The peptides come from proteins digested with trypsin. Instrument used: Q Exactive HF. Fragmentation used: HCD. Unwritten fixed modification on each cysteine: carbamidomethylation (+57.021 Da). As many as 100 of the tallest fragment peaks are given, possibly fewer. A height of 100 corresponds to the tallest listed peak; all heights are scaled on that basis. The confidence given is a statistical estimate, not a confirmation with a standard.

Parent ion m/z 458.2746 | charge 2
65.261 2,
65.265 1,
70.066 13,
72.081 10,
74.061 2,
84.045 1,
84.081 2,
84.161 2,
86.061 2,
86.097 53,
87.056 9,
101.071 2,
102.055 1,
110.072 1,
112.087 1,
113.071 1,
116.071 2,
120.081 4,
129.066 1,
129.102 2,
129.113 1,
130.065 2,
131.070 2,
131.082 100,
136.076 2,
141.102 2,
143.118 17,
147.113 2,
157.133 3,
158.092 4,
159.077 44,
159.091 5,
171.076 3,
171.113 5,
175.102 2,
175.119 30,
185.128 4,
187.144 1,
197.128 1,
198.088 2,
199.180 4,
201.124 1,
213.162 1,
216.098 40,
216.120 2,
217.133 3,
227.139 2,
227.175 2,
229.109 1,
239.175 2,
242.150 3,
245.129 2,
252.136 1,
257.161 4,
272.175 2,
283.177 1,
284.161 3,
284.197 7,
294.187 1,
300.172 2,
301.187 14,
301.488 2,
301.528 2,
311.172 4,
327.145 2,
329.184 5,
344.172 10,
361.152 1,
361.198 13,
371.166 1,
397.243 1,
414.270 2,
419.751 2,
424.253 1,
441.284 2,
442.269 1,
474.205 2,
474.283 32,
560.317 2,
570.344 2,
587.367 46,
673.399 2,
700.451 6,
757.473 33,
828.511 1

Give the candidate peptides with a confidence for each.
SAGLLLWR (confidence 99%)

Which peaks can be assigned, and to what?
175.12: y1 +R
361.20: y2 +W
474.28: y3 +L
587.37: y4 +L
294.19: y4++
700.45: y5 +L
757.47: y6 +G
828.51: y7 +A
159.08: b2 +SA
216.10: b3 +G
329.18: b4 +L
442.27: b5 +L
158.09: y1-NH3
344.17: y2-NH3
570.34: y4-NH3
198.09: b3-H2O
311.17: b4-H2O
424.25: b5-H2O
131.08: a2
301.19: a4
414.27: a5
101.07: int(AG-CO)
129.07: int(AG)
143.12: int(GL-CO)
171.11: int(GL)
199.18: int(LL-CO)
227.18: int(LL)
242.15: int(AGL)
272.18: int(LW-CO)
284.20: int(GLL)
300.17: int(LW)
86.10: Imm-L/I
112.09: Imm-R-NH3
129.11: Imm-R
159.09: Imm-W

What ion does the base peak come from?
That peak, m/z 131.082, is a2: the first 2 residues (SA), charge 1+, minus CO.

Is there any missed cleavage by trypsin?
Zero missed sites.

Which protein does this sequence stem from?
NUDIX domain-containing protein (OGH68_31500, A0ABY6IEW4), residues 6 to 13.